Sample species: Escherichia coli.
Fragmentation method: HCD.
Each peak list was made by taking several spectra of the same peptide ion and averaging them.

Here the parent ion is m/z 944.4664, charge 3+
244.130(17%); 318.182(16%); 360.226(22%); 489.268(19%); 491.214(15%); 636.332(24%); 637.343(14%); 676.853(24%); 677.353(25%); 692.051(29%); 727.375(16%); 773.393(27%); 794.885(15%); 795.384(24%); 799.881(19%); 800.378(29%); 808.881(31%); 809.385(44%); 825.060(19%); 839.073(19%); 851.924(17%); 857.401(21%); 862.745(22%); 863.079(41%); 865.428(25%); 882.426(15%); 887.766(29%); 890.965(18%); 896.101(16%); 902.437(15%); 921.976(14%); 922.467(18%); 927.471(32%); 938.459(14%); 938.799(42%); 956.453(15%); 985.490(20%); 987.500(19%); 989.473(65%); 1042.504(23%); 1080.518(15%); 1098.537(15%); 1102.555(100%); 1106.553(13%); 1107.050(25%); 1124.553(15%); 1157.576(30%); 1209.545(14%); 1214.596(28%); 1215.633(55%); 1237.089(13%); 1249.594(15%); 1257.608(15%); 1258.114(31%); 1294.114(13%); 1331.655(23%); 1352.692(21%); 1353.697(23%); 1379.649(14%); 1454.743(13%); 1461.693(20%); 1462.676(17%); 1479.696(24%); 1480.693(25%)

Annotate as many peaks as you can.
360.23  y3
489.27  y4
636.33  y5
773.39  y6
902.44  y7
989.47  y8
1102.56  y9
1215.63  y10
1352.69  y11
676.85  y11^2
727.38  y12^2
1042.50  y18^2
1106.55  y19^2
1257.61  y22^2
887.77  y23^3
318.18  b3
1479.70  b14
808.88  b15^2
865.43  b16^2
921.98  b17^2
1098.54  b20^2
1461.69  b14-H2O
1462.68  b14-NH3
799.88  b15-H2O^2
800.38  b15-NH3^2
938.46  parent-H2O^3
938.80  parent-NH3^3
244.13  internal KD
637.34  y5 isotope
677.35  y11^2 isotope
809.39  b15^2 isotope
922.47  b17^2 isotope
1107.05  y19^2 isotope
1258.11  y22^2 isotope
1353.70  y11 isotope
1480.69  b14 isotope

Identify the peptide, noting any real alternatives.
- GIFSNTKDSEEGLTHILSEHFENVK: 99%